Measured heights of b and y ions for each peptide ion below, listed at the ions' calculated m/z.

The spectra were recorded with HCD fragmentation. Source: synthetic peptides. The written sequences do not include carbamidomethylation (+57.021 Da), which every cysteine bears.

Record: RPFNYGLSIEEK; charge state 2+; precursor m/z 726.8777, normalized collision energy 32
(1177.600, 100) b10
(276.155, 70) y2
(935.473, 69) b8
(147.113, 54) y1
(1048.557, 52) b9
(1306.643, 49) b11
(848.441, 41) b7
(405.198, 29) y3
(468.240, 21) b8^2+
(735.357, 21) b6
(605.314, 17) y5
(518.282, 12) y4
(678.336, 9) b5
(1296.647, 8) y11
(424.724, 7) b7^2+
(515.273, 7) b4
(368.182, 6) b6^2+
(775.420, 6) y7
(589.304, 6) b10^2+
(254.161, 6) b2
(401.230, 3) b3
(938.483, 3) y8
(1052.526, 3) y9
(648.827, 2) y11^2+
(653.825, 2) b11^2+
(1199.594, 2) y10
(524.782, 1) b9^2+

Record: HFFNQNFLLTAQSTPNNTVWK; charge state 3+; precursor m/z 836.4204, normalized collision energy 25
(858.447, 100) y7
(1046.526, 69) y9
(1174.585, 56) y10
(1048.500, 53) b8
(959.495, 45) y8
(623.315, 38) y11^2+
(524.754, 35) b8^2+
(935.416, 33) b7
(1161.584, 32) b9
(333.192, 26) y2
(468.212, 25) b7^2+
(631.819, 25) b10^2+
(1245.622, 24) y11
(788.347, 21) b6
(147.113, 18) y1
(1346.670, 16) y12
(581.296, 13) b9^2+
(673.839, 13) y12^2+
(429.727, 11) y7^2+
(432.261, 11) y3

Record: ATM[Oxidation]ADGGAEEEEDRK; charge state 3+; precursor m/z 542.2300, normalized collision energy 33
(653.281, 100) y12^2+
(617.763, 58) y11^2+
(726.799, 53) y13^2+
(560.249, 46) y10^2+
(805.369, 34) y6
(676.326, 28) y5
(173.092, 23) b2
(303.214, 21) y2
(547.283, 20) y4
(934.411, 18) y7
(1119.491, 12) y10
(418.241, 12) y3
(503.228, 11) y8^2+
(467.709, 11) y7^2+
(531.739, 10) y9^2+
(320.127, 9) b3
(403.188, 8) y6^2+
(1234.518, 8) y11
(147.113, 7) y1
(1005.448, 6) y8
(1062.470, 5) y9
(338.667, 5) y5^2+
(152.111, 4) y2^2+
(1305.555, 4) y12

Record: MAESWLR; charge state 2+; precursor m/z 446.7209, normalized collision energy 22
(690.357, 100) y5
(761.394, 81) y6
(203.085, 51) b2
(561.314, 39) y4
(332.127, 11) b3
(474.282, 10) y3
(175.119, 8) y1
(288.203, 5) y2
(381.201, 4) y6^2+
(419.159, 3) b4
(345.682, 2) y5^2+
(605.239, 1) b5

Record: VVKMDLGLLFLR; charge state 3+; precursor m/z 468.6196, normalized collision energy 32
(548.355, 100) y4
(435.271, 100) y3
(175.119, 36) y1
(288.203, 28) y2
(718.461, 26) y6
(743.412, 23) b7
(661.440, 17) y5
(603.357, 10) y10^2+
(1077.613, 10) y9
(287.157, 9) b5^2+
(946.572, 9) y8
(856.496, 9) b8
(573.307, 9) b5
(831.545, 8) y7
(218.139, 7) y3^2+
(274.681, 6) y4^2+

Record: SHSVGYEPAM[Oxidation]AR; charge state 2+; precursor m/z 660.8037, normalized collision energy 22
(225.098, 100) b2
(1096.509, 87) y10
(910.409, 72) y8
(411.199, 44) b4
(561.281, 41) y5
(312.130, 36) b3
(1009.477, 34) y9
(690.324, 33) y6
(760.326, 23) b7
(617.288, 21) y11^2+
(631.283, 21) b6
(393.191, 20) y3
(853.387, 18) y7
(468.220, 6) b5

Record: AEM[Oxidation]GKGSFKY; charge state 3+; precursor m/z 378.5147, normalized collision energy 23
(467.229, 100) y8^2+
(531.750, 60) y9^2+
(201.087, 24) b2
(182.081, 19) y1
(393.711, 18) y7^2+
(601.298, 10) y5
(310.176, 4) y2
(457.245, 4) y3
(786.414, 4) y7
(348.122, 2) b3
(824.361, 2) b8
(272.642, 2) y4^2+
(476.731, 2) b9^2+
(267.123, 1) b5^2+
(544.277, 1) y4
(365.200, 1) y6^2+
(301.153, 1) y5^2+

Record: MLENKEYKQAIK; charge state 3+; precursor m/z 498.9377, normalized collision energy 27
(682.383, 100) y11^2+
(625.841, 93) y10^2+
(561.319, 31) y9^2+
(147.113, 20) y1
(245.132, 18) b2
(375.729, 14) y6^2+
(745.355, 6) b6
(879.493, 6) y7
(587.388, 4) y5
(750.451, 4) y6
(260.197, 4) y2
(504.298, 3) y8^2+
(674.850, 3) b11^2+
(459.293, 3) y4
(331.234, 3) y3

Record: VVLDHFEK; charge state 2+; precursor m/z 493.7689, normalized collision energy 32
(788.394, 100) y6
(199.144, 46) b2
(560.283, 36) y4
(675.310, 32) y5
(887.462, 23) y7
(423.224, 17) y3
(394.701, 12) y6^2+
(444.235, 10) y7^2+
(147.113, 10) y1
(276.155, 2) y2